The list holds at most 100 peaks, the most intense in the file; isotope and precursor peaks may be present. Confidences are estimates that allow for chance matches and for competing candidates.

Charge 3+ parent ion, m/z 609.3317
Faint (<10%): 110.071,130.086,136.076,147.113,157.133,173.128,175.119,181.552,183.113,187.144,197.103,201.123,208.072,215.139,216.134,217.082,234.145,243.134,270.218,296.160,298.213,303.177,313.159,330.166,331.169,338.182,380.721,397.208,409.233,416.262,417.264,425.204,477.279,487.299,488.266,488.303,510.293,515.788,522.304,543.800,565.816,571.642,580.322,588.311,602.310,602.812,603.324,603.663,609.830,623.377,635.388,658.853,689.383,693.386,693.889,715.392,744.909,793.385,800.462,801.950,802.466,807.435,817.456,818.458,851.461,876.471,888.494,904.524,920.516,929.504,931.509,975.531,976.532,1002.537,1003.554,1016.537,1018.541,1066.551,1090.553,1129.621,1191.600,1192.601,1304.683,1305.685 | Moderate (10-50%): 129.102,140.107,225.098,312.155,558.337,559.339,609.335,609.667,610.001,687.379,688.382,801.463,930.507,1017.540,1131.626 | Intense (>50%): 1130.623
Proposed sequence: SHLK[Propionyl]ITDSAGHILYSK
Posterior probability: 0.90
Formula: C82H132N22O25
Error: -0.1 ppm
Intensity explained: 38%
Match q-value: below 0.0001
Protein's organism: Homo sapiens
Measured neutral mass: 1824.973 Da
Stretches of unproven order: none
Peak identities: 147.113 is y1; 234.145 is y2; 397.208 is y3; 510.293 is y4; 623.377 is y5; 380.721 is y6++; 817.456 is y7; 409.233 is y7++; 888.494 is y8; 975.531 is y9; 488.266 is y9++; 1090.553 is y10; 1191.600 is y11; 1304.683 is y12; 744.909 is y13++; 580.322 is y15+++; 225.098 is b2; 338.182 is b3; 522.304 is b4; 635.388 is b5; 851.461 is b7; 1066.551 is b10; 602.310 is b11++; 658.853 is b12++; 715.392 is b13++; 129.102 is y1-H2O; 130.086 is y1-NH3; 216.134 is y2-H2O; 197.103 is a2; 603.324 is p-H2O+++; 609.335 is p+++; 312.155 is int(ITD-H2O); 330.166 is int(ITD); 110.071 is imm H; 136.076 is imm Y; 313.159 is int(ITD-H2O) M+1; 331.169 is int(ITD) M+1; 602.812 is b11++ M+1; 603.663 is p-H2O+++ M+1; 609.667 is p+++ M+1; 610.001 is p+++ M+2; 818.458 is y7 M+1; 976.532 is y9 M+1; 1192.601 is y11 M+1; 1305.685 is y12 M+1

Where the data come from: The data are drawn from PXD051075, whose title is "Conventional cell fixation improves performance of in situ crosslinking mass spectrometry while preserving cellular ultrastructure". The study covers Escherichia coli and Homo sapiens. Sample details: strain: A549; material: cells; treatment: 4% formaldehyde fixation; dose: 1 mM labeling reagent; time: 30 min labeling; medium: Ham's F-12K with 10% FBS. Peptides were produced with trypsin as the protease. The instrument in this experiment was Orbitrap Eclipse; ions were fragmented by HCD.